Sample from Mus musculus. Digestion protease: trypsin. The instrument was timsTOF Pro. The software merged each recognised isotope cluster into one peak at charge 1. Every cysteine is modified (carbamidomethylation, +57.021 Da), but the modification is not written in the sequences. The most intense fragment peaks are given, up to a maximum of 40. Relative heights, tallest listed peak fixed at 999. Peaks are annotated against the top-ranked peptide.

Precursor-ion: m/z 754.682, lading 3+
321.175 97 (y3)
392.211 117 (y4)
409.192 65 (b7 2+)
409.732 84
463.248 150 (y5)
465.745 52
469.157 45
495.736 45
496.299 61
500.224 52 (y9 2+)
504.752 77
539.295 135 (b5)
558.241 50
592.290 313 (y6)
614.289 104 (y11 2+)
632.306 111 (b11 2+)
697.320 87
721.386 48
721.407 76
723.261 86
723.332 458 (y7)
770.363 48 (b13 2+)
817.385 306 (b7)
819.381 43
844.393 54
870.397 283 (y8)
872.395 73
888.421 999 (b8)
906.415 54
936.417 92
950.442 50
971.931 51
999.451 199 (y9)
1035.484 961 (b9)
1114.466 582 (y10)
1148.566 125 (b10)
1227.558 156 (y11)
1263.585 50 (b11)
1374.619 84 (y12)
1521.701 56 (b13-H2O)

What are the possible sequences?
VRGPEYDAFLDEFMEAASSK
Reliability: high, 99%

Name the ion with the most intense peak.
That peak, m/z 888.421, is b8: the first 8 residues (VRGPEYDA), charge 1+.

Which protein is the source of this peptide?
NADP-dependent malic enzyme (Me1, P06801), residues 216 to 235.